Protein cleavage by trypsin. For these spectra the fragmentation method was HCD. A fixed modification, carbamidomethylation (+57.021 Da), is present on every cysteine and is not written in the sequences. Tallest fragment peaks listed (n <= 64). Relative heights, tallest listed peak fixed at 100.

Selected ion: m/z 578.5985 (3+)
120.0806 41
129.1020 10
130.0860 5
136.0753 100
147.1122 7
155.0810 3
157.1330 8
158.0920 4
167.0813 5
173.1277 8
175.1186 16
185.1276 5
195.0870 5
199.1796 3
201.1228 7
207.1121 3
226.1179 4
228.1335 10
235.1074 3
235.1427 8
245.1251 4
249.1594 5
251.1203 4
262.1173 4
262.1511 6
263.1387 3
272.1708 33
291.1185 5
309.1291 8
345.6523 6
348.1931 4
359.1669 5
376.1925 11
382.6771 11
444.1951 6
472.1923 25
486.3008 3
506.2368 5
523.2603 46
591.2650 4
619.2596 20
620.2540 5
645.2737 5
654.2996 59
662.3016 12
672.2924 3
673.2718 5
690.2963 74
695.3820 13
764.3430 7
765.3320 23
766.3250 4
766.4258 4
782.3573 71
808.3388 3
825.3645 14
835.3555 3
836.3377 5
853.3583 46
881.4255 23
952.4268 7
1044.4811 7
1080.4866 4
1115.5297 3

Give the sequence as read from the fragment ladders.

The precursor's neutral mass is 1732.774 Da, given m/z 578.5985 and charge 3+.

y-ion series, C-terminus onward, starting at 19.018 (water plus a proton):
y1 175.1186: +156.1008 = R
y2 262.1511: +87.0325 = S
y3 376.1925: +114.0414 = N
y4 523.2603: +147.0678 = F
y5 654.2996: +131.0393 = M
y6 782.3573: +128.0577 = Q
y7 881.4255: +99.0682 = V
y8 1044.4811: +163.0556 = Y
y9 1115.5297: +71.0486 = A
What remains between the final y ion and the whole peptide (MH+)? 618.25 = unidentified residues

b ladder, starting at 1.007 for a proton, read from the N-terminus:
b2 195.0870: +194.0797 = maybe G + H; order not shown
b3 309.1291: +114.0421 = N
b4 472.1923: +163.0632 = Y
b5 619.2596: +147.0673 = F
b6 690.2963: +71.0367 = A
b7 853.3583: +163.0620 = Y
b8 952.4268: +99.0685 = V
b9 1080.4866: +128.0598 = Q

These singly charged ions give only part of the sequence: {194.0797}NYFAYVQMFNSR.

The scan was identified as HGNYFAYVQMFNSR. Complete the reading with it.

194.0797 Da is HG, whose residues add up to 194.080.
Calculated mass 1732.778 Da; observed 1732.774 Da.

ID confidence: 0.99
Fragment ions: 120.0806 immonium F | 136.0753 immonium Y | 158.0920 y_1-NH3 | 175.1186 y_1 | 195.0870 b_2 | 207.1121 internal AY-CO | 228.1335 internal VQ | 235.1074 internal AY | 235.1427 internal YV-CO | 245.1251 y_2-NH3 | 262.1173 internal FN | 262.1511 y_2 | 263.1387 internal YV | 291.1185 b_3-H2O | 309.1291 b_3 | 345.6523 b_6 2+ | 359.1669 y_3-NH3 | 376.1925 y_3 | 382.6771 y_6-H2O 2+ | 444.1951 a_4 | 472.1923 b_4 | 506.2368 y_4-NH3 | 523.2603 y_4 | 591.2650 a_5 | 619.2596 b_5 | 654.2996 y_5 | 662.3016 a_6 | 672.2924 b_6-H2O | 673.2718 b_6-NH3 | 690.2963 b_6 | 764.3430 y_6-H2O | 765.3320 y_6-NH3 | 782.3573 y_6 | 825.3645 a_7 | 835.3555 b_7-H2O | 836.3377 b_7-NH3 | 853.3583 b_7 | 881.4255 y_7 | 952.4268 b_8 | 1044.4811 y_8 | 1080.4866 b_9 | 1115.5297 y_9